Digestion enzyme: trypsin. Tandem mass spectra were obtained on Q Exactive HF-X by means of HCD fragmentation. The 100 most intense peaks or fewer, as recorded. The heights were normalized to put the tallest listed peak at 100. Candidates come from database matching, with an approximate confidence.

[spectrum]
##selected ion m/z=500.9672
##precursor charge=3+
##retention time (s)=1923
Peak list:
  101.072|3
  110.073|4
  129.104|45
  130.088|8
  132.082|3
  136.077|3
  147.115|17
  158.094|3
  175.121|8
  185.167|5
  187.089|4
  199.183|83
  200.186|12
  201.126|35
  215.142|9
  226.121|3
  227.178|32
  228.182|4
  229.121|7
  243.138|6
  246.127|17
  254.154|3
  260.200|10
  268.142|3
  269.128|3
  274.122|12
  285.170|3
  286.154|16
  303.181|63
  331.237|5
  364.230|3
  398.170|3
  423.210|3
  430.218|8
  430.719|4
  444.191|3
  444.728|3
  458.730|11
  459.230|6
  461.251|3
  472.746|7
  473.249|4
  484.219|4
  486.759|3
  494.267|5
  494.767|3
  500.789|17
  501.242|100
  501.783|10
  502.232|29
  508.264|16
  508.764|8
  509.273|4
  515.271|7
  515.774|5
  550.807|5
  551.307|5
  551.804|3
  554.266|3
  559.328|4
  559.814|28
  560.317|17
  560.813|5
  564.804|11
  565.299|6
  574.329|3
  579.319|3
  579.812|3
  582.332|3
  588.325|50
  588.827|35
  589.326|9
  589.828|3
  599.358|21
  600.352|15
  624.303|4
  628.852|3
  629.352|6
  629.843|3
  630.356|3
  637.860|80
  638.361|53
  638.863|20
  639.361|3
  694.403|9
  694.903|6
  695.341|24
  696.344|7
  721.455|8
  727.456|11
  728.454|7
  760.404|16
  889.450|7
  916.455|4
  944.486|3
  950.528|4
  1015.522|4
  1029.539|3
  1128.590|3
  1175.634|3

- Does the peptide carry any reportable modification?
  Modifications to report: none.

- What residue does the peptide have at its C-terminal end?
  Lysine (K).

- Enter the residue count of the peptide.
  It has 14 residues.

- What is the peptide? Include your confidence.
  #1 IIVGPANDRPHAIK | 99%

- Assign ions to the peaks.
  147.115 (y(1)), 260.200 (y(2)), 331.237 (y(3)), 721.455 (y(6)), 950.528 (y(8)), 559.814 (y(10)^2), 1175.634 (y(11)), 588.325 (y(11)^2), 637.860 (y(12)^2), 694.403 (y(13)^2), 227.178 (b(2)), 129.104 (y(1)-H2O), 130.088 (y(1)-NH3), 550.807 (y(10)-H2O^2), 579.319 (y(11)-H2O^2), 579.812 (y(11)-NH3^2), 628.852 (y(12)-H2O^2), 629.352 (y(12)-NH3^2), 199.183 (a(2)), 226.121 (int GPA), 254.154 (int VGP), 398.170 (int PAND), 110.073 (imm. H), 200.186 (a(2) iso1), 228.182 (b(2) iso1), 551.307 (y(10)-H2O^2 iso1), 551.804 (y(10)-H2O^2 iso2), 560.317 (y(10)^2 iso1), 560.813 (y(10)^2 iso2), 588.827 (y(11)^2 iso1), 589.326 (y(11)^2 iso2), 589.828 (y(11)^2 iso3), 638.361 (y(12)^2 iso1), 638.863 (y(12)^2 iso2), 639.361 (y(12)^2 iso3), 694.903 (y(13)^2 iso1)

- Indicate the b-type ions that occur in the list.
  b2.

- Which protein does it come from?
  PTS sugar transporter subunit IIB (C122C_0631, A0A9Q3SWD8, Leuconostoc gasicomitatum), residues 104 to 117.

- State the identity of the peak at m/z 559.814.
  m/z 559.814 corresponds to y(10)^2, i.e. the last 10 residues (PANDRPHAIK), charge 2+.